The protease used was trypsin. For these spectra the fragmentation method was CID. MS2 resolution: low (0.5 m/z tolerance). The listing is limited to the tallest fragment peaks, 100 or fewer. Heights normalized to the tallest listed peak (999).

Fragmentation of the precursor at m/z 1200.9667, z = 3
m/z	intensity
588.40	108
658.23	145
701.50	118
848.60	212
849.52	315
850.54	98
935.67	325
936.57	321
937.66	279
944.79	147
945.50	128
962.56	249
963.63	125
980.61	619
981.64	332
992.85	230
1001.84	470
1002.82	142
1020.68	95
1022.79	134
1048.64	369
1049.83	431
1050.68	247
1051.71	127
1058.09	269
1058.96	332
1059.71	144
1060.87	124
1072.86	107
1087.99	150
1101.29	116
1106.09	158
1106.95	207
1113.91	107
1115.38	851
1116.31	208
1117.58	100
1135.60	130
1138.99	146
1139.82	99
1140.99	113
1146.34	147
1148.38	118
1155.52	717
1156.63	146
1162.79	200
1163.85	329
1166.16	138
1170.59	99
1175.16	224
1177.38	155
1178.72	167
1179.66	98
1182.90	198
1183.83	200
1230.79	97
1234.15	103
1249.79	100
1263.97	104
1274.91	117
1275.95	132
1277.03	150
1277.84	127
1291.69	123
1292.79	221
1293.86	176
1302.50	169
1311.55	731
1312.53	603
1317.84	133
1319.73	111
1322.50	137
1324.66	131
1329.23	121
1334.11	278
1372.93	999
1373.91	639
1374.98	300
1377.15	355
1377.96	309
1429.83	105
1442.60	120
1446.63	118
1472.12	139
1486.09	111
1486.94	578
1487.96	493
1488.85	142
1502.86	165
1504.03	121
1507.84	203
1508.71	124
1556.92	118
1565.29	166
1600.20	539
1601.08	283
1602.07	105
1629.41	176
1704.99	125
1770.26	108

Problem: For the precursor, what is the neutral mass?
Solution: 3599.878 Da, where the mass equals 3 times (m/z − 1.00728).

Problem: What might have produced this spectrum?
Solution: EELGVHAIMPGASPIGSGQGILNPLNLSFIIEQAK
Match probability: 0.99
Other contenders: nothing close

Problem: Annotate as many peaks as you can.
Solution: y5 588.40; y6 701.50; y7 848.60; b8 849.52; b8 M+1 850.54; y8 935.67; b9-18 962.56; b9-18 M+1 963.63; b9 980.61; b9 M+1 981.64; b21^2 1001.84; y9 1048.64; b22^2 1058.09; y21^2 1106.95; b23^2 or y33^3 1115.38; y22^2 1155.52; y10 1162.79; b24^2 1163.85; y11 1275.95; b13 1292.79; b13 M+1 1293.86; y26^2 1311.55; b27^2 1334.11; y12 1372.93; y12 M+1 1373.91; y27^2 or b28^2 1377.15; y13 1486.94; y13 M+1 1487.96; b15 1502.86; b15 M+1 1504.03; y14 1600.20; y14 M+1 1601.08; y16 1770.26

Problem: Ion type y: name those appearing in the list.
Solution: y5, y6, y7, y8, y9, y10, y11, y12, y13, y14, y16, y21, y22 and y26.

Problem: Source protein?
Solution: Thiazole synthase (thiG, O31618), residues 144 to 178.